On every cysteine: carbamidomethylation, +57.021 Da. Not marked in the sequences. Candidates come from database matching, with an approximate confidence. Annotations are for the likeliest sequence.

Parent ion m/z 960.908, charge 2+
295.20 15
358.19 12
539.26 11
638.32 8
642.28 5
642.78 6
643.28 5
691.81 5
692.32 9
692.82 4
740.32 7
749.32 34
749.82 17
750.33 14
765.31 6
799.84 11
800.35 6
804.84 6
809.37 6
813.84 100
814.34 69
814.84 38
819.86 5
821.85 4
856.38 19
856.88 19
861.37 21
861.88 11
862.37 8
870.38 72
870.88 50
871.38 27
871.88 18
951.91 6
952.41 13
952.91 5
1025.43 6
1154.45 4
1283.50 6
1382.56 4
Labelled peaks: y2 295.20; y4 539.26; y5 638.32; b7 809.37; b9 1025.43; b10 1154.45; b11 1283.50; b11²⁺ 642.28; b12 1382.56; b12²⁺ 691.81; b14²⁺ 813.84; b15²⁺ 870.38; b15-H2O²⁺ 861.37; b13²⁺ or y6-H2O 749.32; p-H2O²⁺ 951.91
Plausible peptides:
* TTMGDRFTDEEVDELY: secure
Modified residues: none | Formula: C81H121N19O33S | Explained intensity: 44% | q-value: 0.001

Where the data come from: Organism of origin: Homo sapiens. Sample details: material: neural retina; clinical group: healthy (no visual impairment). For digestion, chymotrypsin was used. Source instrument: timsTOF Pro 2. The fragment scans are low resolution (about ±0.5 m/z).